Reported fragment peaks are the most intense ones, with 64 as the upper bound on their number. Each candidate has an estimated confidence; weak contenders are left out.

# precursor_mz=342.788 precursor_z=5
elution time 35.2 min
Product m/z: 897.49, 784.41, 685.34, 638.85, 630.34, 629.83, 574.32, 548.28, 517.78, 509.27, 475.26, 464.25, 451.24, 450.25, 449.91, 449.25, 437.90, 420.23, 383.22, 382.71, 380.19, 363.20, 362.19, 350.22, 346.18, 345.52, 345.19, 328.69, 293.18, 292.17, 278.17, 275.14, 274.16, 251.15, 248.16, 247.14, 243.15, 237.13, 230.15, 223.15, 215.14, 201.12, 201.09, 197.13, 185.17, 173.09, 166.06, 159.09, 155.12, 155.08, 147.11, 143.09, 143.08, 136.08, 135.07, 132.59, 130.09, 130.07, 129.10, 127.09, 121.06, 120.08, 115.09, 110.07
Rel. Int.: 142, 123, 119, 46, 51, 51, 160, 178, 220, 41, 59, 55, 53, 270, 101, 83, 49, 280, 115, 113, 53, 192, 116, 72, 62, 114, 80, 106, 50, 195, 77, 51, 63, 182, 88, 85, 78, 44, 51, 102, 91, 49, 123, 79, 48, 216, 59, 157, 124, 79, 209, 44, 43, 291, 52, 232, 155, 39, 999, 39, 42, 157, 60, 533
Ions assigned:
mz,ion
110.07,immonium H
115.09,internal AA-CO
129.10,y1-H2O
130.09,y1-NH3
136.08,immonium Y
143.08,internal AA
147.11,y1
159.09,immonium W
173.09,y3-NH3^2
201.09,internal AE
223.15,internal LH-CO
230.15,y2-H2O
237.13,internal VH
248.16,y2
251.15,internal LH
274.16,b2-H2O
275.14,b2-NH3
292.17,b2
345.52,y8^3
346.18,b3-NH3
350.22,internal HLV
363.20,b3
380.19,internal ELH
383.22,y9^3
449.25,y7^2
449.91,y11^3
450.25,b11^3
509.27,y8-NH3^2
517.78,y8^2
548.28,y4
574.32,y9^2
629.83,y10-H2O^2
638.85,y10^2
685.34,y5
784.41,y6
897.49,y7
Leading candidate: KYAAELHLVHWNTK, 99%
Mods: none
Elemental formula: C80H120N22O20
Cleavages seen: 12 of 13
Neutral mass: 1708.904 Da

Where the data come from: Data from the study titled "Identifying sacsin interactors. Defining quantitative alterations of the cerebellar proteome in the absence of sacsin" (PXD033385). The study covers Homo sapiens and Mus musculus. Recorded for this sample: strain: C57BL/6; material: cerebellum; genotype: Sacs knockout; extract: whole tissue lysate (8 M urea); method: Orbitrap Exploris 480. Proteins were proteolysed with trypsin. Fragmentation | HCD.